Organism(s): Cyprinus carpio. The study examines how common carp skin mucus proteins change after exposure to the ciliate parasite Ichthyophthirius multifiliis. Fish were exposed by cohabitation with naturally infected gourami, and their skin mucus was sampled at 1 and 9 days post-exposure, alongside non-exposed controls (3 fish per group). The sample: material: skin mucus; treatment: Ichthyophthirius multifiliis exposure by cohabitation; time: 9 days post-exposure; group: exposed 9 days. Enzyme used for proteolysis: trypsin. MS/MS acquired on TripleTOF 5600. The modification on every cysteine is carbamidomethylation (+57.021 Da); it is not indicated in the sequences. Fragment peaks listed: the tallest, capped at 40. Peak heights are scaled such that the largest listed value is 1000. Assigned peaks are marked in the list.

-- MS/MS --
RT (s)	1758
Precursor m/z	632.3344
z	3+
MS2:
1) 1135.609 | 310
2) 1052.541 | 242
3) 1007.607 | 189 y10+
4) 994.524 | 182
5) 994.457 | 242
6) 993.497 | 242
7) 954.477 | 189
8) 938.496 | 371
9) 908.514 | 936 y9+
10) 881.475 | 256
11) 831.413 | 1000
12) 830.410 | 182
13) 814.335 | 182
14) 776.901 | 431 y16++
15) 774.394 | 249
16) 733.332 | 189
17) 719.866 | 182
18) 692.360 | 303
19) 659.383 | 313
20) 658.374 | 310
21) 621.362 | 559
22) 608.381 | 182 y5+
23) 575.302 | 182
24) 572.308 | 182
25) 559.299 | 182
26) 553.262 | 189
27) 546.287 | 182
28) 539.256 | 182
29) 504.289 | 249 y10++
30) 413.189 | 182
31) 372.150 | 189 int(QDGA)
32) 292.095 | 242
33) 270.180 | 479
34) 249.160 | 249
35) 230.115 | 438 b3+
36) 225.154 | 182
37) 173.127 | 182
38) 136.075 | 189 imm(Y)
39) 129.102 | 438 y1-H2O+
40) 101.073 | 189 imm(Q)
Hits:
1) SAALSSQDGAVGGSVYLGKK	probable
Mods: none; Formula: C81H135N23O29; Calculated monoisotopic mass: 1893.9796 Da; Error: +0.9 ppm; Intensity explained: 30%; Bond coverage: 5 of 19; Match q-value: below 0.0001; Measured neutral mass: 1893.981 Da; Order taken from the database: S1-A3, S5-A10, G12-V15, Y16-K20